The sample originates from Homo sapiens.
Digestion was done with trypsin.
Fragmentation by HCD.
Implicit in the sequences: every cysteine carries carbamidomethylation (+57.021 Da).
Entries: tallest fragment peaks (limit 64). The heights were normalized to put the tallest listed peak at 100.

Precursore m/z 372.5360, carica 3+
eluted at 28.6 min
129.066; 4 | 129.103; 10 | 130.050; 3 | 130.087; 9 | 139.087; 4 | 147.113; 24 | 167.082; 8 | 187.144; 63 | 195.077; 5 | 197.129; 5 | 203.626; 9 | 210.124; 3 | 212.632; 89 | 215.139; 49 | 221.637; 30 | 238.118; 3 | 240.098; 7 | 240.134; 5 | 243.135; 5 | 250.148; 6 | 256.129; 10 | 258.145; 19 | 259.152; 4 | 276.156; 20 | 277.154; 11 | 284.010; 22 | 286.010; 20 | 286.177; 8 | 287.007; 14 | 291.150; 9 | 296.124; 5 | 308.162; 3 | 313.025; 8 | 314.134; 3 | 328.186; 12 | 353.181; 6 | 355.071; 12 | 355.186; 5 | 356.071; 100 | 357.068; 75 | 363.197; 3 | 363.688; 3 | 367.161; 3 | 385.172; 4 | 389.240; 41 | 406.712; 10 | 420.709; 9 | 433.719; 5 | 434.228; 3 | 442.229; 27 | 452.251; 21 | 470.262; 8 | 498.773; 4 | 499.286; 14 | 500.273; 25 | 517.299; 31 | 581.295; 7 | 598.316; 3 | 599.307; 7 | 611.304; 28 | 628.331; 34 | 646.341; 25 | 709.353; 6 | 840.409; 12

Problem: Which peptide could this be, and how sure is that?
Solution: TLASPEQLEK (99%)

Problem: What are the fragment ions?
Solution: 129.103 is y1-H2O; 130.087 is y1-NH3; 147.113 is y1; 187.144 is a2; 197.129 is b2-H2O; 215.139 is b2; 238.118 is internal-ASP-H2O; 243.135 is internal-LE; 250.148 is y4-H2O^2; 256.129 is internal-ASP; 258.145 is y2-H2O; 259.152 is y4^2; 276.156 is y2; 286.177 is b3; 296.124 is internal-SPE-H2O; 314.134 is internal-SPE; 363.197 is y6-H2O^2; 363.688 is y6-NH3^2; 385.172 is internal-ASPE; 389.240 is y3; 406.712 is y7-H2O^2; 442.229 is y8-H2O^2; 452.251 is b5-H2O; 470.262 is b5; 498.773 is y9-H2O^2; 499.286 is y4-H2O; 500.273 is y4-NH3; 517.299 is y4; 581.295 is b6-H2O; 599.307 is b6; 628.331 is y5-H2O; 646.341 is y5; 709.353 is b7-H2O